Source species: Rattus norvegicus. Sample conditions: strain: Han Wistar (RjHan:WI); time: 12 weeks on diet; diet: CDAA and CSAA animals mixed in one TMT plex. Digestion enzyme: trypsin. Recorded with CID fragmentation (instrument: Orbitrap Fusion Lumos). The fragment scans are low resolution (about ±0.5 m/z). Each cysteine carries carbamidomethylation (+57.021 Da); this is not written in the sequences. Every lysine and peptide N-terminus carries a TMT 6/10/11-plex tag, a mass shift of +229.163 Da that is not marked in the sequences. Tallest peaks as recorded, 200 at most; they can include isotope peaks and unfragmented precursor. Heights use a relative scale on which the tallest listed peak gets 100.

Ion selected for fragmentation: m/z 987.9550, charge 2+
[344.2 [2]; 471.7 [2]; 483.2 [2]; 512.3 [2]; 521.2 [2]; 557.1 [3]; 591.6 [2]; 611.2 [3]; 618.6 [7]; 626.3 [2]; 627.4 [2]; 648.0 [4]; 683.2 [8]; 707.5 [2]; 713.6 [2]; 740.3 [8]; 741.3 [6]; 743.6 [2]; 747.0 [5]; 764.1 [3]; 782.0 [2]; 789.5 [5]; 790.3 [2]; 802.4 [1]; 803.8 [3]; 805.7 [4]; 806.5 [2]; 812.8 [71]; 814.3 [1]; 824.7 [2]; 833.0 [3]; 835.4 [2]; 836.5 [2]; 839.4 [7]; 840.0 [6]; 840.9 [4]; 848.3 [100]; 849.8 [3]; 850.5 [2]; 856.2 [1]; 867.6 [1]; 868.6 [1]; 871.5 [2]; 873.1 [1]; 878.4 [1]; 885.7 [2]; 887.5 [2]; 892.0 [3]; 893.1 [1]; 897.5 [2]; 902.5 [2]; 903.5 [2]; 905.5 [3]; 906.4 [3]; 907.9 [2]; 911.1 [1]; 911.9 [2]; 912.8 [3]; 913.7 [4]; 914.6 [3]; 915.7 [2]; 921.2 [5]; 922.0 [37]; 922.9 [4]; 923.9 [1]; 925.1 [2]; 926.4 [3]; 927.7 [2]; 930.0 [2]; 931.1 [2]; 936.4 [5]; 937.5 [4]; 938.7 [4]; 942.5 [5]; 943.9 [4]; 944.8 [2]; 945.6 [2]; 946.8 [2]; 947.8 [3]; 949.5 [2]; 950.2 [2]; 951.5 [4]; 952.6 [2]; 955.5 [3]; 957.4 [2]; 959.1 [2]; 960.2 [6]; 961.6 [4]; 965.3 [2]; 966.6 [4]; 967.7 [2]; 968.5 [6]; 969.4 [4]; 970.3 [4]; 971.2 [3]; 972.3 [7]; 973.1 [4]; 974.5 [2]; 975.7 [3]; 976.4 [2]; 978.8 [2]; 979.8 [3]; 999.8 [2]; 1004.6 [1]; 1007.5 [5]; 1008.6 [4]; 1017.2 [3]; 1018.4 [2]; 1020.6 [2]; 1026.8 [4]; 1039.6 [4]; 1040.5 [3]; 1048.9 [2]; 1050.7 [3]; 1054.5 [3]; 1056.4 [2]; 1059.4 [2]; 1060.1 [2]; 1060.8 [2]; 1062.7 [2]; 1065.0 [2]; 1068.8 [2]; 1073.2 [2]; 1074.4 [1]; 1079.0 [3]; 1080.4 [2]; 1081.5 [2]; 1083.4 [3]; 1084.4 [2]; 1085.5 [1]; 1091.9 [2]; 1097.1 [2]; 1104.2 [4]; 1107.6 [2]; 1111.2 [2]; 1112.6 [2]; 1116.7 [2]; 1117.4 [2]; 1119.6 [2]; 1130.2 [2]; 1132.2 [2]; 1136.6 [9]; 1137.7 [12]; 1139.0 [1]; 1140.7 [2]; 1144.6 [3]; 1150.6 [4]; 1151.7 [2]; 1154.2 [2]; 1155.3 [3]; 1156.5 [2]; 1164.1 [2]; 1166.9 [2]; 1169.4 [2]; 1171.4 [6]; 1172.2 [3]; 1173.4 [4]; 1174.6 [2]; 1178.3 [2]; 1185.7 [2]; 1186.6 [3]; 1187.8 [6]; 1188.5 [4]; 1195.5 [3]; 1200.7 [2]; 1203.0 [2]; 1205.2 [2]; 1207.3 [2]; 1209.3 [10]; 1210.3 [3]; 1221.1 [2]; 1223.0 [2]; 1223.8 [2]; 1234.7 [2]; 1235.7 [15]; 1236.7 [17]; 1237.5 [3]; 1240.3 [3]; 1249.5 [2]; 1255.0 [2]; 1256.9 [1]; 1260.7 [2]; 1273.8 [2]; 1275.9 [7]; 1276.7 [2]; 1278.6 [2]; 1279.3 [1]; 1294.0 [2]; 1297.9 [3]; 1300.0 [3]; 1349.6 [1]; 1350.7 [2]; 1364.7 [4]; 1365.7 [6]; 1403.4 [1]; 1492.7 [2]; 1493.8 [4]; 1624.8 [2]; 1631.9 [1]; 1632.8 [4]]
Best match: NPANYFAEVEQMAFD (90%)
Molecular formula: C86[13C]4H128N19[15N]O28S; Calculated monoisotopic mass: 1973.9032 Da; Cleavages seen: 8 of 14; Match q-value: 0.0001; Observed mass: 1973.895 Da
Annotation: b1+ 344.2; y5+ 611.2; y6+ 740.3; b5+ 789.5; b5+ 13C 790.3; y7+ 839.4; b6+ 936.4; b6+ 13C 937.5; y8+ 968.5; y8+ 13C 969.4; b7+ 1007.5; b8-NH3+ 1119.6; b8+ 1136.6; y10+ 1186.6; b9+ 1235.7; b10+ 1364.7; b11+ 1492.7